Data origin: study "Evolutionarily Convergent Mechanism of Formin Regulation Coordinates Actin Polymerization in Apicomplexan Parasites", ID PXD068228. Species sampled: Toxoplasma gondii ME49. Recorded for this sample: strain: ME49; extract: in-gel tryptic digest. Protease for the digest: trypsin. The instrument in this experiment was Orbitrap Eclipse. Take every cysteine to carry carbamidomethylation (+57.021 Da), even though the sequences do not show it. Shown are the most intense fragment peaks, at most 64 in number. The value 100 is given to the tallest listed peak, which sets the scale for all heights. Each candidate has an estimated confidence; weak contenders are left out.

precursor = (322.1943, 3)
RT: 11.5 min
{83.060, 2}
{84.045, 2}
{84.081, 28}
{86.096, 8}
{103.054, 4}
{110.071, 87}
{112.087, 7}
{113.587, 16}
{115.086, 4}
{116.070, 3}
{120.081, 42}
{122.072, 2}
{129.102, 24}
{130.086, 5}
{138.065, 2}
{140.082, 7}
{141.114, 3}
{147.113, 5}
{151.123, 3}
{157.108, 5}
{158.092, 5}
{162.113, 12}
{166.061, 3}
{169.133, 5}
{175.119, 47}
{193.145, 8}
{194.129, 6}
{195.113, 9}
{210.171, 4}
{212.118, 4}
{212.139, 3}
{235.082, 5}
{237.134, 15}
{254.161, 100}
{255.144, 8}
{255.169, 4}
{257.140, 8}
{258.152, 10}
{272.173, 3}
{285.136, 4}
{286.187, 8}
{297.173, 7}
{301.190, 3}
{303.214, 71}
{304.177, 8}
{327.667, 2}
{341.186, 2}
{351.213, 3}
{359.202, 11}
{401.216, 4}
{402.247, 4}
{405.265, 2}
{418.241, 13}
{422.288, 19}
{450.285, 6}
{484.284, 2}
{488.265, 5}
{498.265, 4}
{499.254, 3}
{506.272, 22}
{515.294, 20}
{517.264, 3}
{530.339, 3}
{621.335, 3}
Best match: RPPVPDKR
Match probability: 0.99
Monoisotopic mass: 963.5614 Da
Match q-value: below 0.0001
Organism: Toxoplasma gondii
Precursor neutral mass: 963.561 Da
Order not shown by the fragments: R1-P2
Ion assignments: K-NH3 immonium = 84.081 | R-NH3 immonium = 112.087 | y1-H2O = 157.108 | y1-NH3 = 158.092 | y1 = 175.119 | int. PP = 195.113 | b2-NH3 = 237.134 | b2 = 254.161 | y4^2+ = 258.152 | y2-NH3 = 286.187 | y2 = 303.214 | b3 = 351.213 | y3-NH3 = 401.216 | y3 = 418.241 | a4 = 422.288 | b4 = 450.285 | y4-NH3 = 498.265 | y4 = 515.294